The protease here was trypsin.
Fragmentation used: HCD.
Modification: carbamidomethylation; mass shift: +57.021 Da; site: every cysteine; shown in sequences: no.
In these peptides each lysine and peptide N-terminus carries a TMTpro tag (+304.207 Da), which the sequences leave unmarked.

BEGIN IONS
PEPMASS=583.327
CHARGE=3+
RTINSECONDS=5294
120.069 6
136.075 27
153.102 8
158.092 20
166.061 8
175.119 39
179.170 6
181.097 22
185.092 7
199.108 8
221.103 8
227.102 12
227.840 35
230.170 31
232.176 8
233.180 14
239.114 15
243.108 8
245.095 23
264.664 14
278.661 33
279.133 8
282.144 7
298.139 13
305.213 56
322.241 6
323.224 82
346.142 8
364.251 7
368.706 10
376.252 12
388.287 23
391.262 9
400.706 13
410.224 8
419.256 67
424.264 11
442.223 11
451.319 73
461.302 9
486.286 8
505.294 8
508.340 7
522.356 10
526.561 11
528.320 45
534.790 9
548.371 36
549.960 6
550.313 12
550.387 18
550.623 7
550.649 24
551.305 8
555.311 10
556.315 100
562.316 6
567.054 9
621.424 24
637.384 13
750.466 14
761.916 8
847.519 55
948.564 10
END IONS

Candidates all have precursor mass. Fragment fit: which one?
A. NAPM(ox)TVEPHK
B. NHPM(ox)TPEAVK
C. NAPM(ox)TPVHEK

Pick B, NHPM(ox)TPEAVK. Number of matched b and y ions: 2 for A, 11 for B and 2 for C.

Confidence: 99%
Peak annotations: 278.66 b2++; 298.14 int(PEA); 305.21 intact tag; 346.14 int(PM(ox)T); 391.26 a1+; 400.71 b4++; 419.26 b1+; 424.26 y5++; 442.22 b5-H2O++; 451.32 y1+; 528.32 a2+; 550.39 y2+; 556.32 b2+; 621.42 y3+; 750.47 y4+; 847.52 y5+; 948.56 y6+